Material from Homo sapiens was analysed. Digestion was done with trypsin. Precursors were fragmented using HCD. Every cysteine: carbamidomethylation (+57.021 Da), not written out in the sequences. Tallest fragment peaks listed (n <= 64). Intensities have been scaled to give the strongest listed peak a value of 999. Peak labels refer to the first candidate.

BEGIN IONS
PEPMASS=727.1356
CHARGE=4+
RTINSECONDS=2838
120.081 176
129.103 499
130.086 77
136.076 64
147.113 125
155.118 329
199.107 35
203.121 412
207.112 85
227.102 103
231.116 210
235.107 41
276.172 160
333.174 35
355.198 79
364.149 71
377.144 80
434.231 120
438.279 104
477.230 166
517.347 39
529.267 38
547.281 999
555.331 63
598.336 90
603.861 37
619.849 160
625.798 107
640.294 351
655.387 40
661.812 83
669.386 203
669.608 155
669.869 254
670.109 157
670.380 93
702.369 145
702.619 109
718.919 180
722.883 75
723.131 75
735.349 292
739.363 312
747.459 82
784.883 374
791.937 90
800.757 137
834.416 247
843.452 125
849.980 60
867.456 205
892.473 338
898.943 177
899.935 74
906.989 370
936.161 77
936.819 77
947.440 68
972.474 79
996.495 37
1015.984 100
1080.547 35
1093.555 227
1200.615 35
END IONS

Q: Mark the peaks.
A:
mz,ion
120.081,F immonium
129.103,y1-H2O
130.086,y1-NH3
136.076,Y immonium
147.113,y1
199.107,PE-CO internal
203.121,a2
207.112,SF-CO internal
227.102,PE internal
231.116,b2
235.107,SF internal
276.172,FK internal
333.174,y3
355.198,PEK internal
364.149,SFE internal
377.144,FND internal
434.231,y8++
438.279,b7++
477.230,y5
517.347,FKKI internal
547.281,y10++
555.331,b9++
619.849,b10++
640.294,y6
661.812,y12++
669.386,b11++
669.608,y23++++
702.369,y24++++
702.619,y24++++ M+1
718.919,b12++
722.883,parent-NH3++++
723.131,parent-NH3++++ M+1
735.349,y13++
739.363,y7
747.459,b6
784.883,y14++
800.757,y21+++
834.416,y15++
843.452,y22+++
867.456,y8
892.473,y23+++
898.943,y16++
906.989,b15++
936.161,y24+++
972.474,y17++
996.495,y9
1015.984,y18++
1093.555,y10
1200.615,y21++

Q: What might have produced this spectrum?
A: VMFKKIKSFEVVFNDPEKVYGSGEK, probability 99%